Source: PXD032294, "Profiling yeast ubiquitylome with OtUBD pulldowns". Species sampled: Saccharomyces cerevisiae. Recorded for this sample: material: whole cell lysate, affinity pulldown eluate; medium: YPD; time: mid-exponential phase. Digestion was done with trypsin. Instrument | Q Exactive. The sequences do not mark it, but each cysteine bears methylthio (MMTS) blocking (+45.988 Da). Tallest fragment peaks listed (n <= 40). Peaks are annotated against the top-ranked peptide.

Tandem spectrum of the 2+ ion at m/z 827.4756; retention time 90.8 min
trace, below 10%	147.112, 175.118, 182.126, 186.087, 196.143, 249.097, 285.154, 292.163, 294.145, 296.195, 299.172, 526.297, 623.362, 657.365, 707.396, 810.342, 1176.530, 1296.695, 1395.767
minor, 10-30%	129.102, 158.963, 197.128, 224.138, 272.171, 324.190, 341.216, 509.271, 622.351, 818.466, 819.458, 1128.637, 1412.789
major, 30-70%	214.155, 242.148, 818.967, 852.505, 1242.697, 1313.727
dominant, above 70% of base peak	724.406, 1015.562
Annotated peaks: 175.118 y1 +R; 272.171 y2 +P; 724.406 y6; 852.505 y7 +K; 1015.562 y8 +Y; 1128.637 y9 +I; 1242.697 y10 +N; 1313.727 y11 +A; 657.365 y11^2; 1412.789 y12 +V; 242.148 b2 +QL; 341.216 b3 +V; 526.297 b5 +AN; 1296.695 y11-NH3; 1395.767 y12-NH3; 224.138 b2-H2O; 324.190 b3-NH3; 509.271 b5-NH3; 622.351 b6-NH3; 214.155 a2; 818.466 prec-H2O^2; 818.967 prec-NH3^2; 186.087 internal AN; 285.154 internal VAN; 292.163 internal YK; 299.172 internal ANI
First choice: QLVANIYKPNQIPR, probability 0.99
Modified residues: none
Elemental formula: C75H124N22O20
Theoretical neutral mass: 1652.9362 Da
Precursor error: +0.3 ppm
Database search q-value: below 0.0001
From protein: Arrestin-related trafficking adapter 6 (ALY1, P36117)
Residues: 620-633
Organism: Saccharomyces cerevisiae
Precursor neutral mass: 1652.937 Da
Residues whose order the peaks leave open: Q1-L2, P9-I12